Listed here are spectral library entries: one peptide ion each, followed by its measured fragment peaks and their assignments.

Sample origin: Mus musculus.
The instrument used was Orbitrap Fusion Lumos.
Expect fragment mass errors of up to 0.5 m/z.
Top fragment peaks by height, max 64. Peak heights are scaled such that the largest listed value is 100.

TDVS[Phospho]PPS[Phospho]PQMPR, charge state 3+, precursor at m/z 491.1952
136.14=100  152.04=53  598.38=48  167.08=29  480.92=29  175.09=28(y1)  288.18=27(a3)  129.14=27
794.38=27(y7-H3PO4)  147.09=26  403.15=24(y3)  795.39=22  349.16=21  217.12=21(b2)  599.32=21  130.09=21
272.12=21(y2)  482.11=20  442.63=18  463.24=18  242.06=17  315.06=17  171.06=16  355.11=16
226.06=16  348.09=16  393.14=16  473.25=16  195.10=15  187.06=14  411.12=14  189.06=14(a2)
185.18=13  312.06=13  531.32=13(y4)  446.24=13  483.13=12  276.15=12  502.32=12  387.17=12
241.11=12  137.04=11  514.22=11(y4-NH3)  628.37=11(y5 or y10^2)  381.12=11  392.12=11  441.52=11  255.07=11
213.07=11  433.31=11  258.16=11  199.08=10(b2-H2O)  474.24=10  221.10=10  235.17=10  264.10=10
394.26=10  410.09=10  295.12=10  153.01=9  472.38=9  120.26=9  424.27=9  462.21=9
Confidence: strong